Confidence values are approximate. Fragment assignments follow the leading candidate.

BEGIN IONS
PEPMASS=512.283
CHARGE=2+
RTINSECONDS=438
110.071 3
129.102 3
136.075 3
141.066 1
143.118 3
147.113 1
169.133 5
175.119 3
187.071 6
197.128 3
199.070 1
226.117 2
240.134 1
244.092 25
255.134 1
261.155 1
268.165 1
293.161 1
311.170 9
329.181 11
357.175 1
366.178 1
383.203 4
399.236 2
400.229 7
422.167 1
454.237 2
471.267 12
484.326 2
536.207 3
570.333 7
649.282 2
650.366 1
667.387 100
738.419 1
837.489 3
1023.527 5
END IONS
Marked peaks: 667.387 y(6), 244.092 b(3), 471.267 y(4), 329.181 a(4), 570.333 y(5), 400.229 y(3), 187.071 b(2), 169.133 int(PV-CO), 383.203 y(3)-NH3, 197.128 int(PV), 175.119 y(1), 837.489 y(8), 226.117 int(PQ), 650.366 y(6)-NH3, 357.175 b(4), 268.165 int(GLP)
First choice: ADGLPVAPQR
ID confidence: near certain, 99%
Formula: C44H74N14O14
Theoretical neutral mass: 1022.5509 Da
Matched intensity: 79%
Precursor neutral mass: 1022.551 Da
Stretches of unproven order: A1-D2, P8-Q9

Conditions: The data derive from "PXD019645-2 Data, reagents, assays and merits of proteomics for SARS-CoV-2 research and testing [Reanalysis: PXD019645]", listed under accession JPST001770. Peptides were produced with trypsin as the protease. MS/MS acquired on Orbitrap Fusion Lumos.